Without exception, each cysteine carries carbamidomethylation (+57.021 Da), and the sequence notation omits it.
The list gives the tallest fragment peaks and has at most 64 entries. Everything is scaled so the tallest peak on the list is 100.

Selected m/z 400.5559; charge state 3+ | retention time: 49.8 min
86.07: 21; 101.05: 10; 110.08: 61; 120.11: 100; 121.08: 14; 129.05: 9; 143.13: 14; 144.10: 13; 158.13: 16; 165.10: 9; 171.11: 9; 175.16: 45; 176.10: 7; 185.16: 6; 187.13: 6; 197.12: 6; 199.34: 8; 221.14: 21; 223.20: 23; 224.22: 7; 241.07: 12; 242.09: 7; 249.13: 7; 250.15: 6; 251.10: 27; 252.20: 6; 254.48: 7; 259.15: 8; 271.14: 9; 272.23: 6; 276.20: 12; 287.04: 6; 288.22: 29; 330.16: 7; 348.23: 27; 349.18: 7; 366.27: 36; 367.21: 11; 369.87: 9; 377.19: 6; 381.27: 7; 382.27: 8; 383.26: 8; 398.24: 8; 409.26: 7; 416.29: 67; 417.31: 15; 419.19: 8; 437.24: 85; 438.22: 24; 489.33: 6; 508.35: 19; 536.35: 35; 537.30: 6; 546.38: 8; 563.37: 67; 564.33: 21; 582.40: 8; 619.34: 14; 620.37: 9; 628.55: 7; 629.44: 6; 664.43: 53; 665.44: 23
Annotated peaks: 175.16 y1 | 288.22 y2 | 416.29 y3 | 563.37 y4 | 664.43 y5 | 382.27 y6++ | 251.10 b2 | 366.27 b3 | 437.24 b4 | 536.35 b5 | 158.13 y1-NH3 | 398.24 y3-H2O | 546.38 y4-NH3 | 348.23 b3-H2O | 419.19 b4-H2O | 619.34 b6-H2O | 223.20 a2 | 86.07 Imm-L/I | 110.08 Imm-H | 120.11 Imm-F | 367.21 b3 isotope | 417.31 y3 isotope | 438.22 b4 isotope | 537.30 b5 isotope | 564.33 y4 isotope | 665.44 y5 isotope
Assignment: HLDAVTFQLR, 99%
Modified residues: none
Formula: C54H86N16O15
Error: +0.0 ppm
Explained intensity: 72%
Bonds covered: 8 of 9
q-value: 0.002
Organism: Toxoplasma gondii
Measured neutral mass: 1198.646 Da
Stretches of unproven order: H1-L2

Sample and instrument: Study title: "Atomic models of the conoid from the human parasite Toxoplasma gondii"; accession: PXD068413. Species: Toxoplasma gondii. Digestion enzyme: trypsin. Which instrument? Orbitrap Eclipse. Fragment tolerance: 0.5 m/z.